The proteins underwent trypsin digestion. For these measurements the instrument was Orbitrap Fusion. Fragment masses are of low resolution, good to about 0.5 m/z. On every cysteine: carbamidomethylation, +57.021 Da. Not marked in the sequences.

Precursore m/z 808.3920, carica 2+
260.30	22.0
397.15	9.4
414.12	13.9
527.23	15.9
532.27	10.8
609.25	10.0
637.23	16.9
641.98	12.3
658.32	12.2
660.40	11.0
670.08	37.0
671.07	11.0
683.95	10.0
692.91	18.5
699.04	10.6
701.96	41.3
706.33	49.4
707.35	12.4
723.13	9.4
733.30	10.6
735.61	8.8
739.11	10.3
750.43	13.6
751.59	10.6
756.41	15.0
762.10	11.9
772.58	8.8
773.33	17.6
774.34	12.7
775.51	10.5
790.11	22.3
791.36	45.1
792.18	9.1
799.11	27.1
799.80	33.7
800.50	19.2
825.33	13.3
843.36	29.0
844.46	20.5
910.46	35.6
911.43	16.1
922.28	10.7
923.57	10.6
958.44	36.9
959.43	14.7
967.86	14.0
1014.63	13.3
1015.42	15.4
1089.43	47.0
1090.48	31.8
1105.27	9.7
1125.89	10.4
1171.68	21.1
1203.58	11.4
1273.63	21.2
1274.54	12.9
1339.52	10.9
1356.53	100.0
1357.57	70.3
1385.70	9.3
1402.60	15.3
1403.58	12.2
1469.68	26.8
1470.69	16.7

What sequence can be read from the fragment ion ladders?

At charge 2+, a precursor m/z of 808.3920 gives a neutral mass of 1614.769 Da.

Here is the y series, read from the C-terminus and starting from water plus a proton (19.018):
y2 260.30: +241.28 = a gap that fits K/Q + L/I (order open)
y 609.25: +348.95 = a gap that fits W + Y (order open)
y 706.33: +97.08 = P
y 843.36: +137.03 = H
y 958.44: +115.08 = D
y 1089.43: +130.99 = M
y 1273.63: +184.20 = a gap that fits A + L/I, or P + S (order open)
y 1402.60: +128.97 = E
Whole peptide (MH+) minus the last y ion: 213.18 = a gap that fits G + R, or N + V (order open)

b fragments, read from the N-terminus, starting with one proton (1.007):
b 414.12: +413.11 = an unassigned stretch
b 527.23: +113.11 = L/I
b 658.32: +131.09 = M
b 773.33: +115.01 = D
b 910.46: +137.13 = H
b 1356.53: +446.07 = an unassigned stretch
b 1469.68: +113.15 = L/I
From the last b ion to the whole peptide (MH+ - H2O): 128.09 = K/Q

From b 414.12, y 1273.63 and the neutral mass: 70.97 = A

What the steps support is [gap 213.18]EALMDHP[gap 348.95]L(K/Q); they leave the rest open. L = Leu or Ile.

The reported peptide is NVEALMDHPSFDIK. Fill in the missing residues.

- NV: calculated 213.111, observed 213.18
- SFD: calculated 349.127, observed 348.95
Calculated mass 1614.771 Da; observed 1614.769 Da.

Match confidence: 99%
Peak labels:
- y(2), 260.30
- b(4)-NH3, 397.15
- b(4), 414.12
- b(5), 527.23
- y(5), 609.25
- y(11)²⁺, 637.23
- b(6), 658.32
- y(12)²⁺, 701.96
- y(6), 706.33
- y(6)+i, 707.35
- b(7), 773.33
- precursor-H2O²⁺, 799.80
- y(7), 843.36
- b(8), 910.46
- b(8)+i, 911.43
- y(8), 958.44
- y(8)+i, 959.43
- y(9), 1089.43
- y(9)+i, 1090.48
- y(11), 1273.63
- y(11)+i, 1274.54
- b(12)-NH3, 1339.52
- b(12), 1356.53
- b(12)+i, 1357.57
- y(12), 1402.60
- y(12)+i, 1403.58
- b(13), 1469.68
- b(13)+i, 1470.69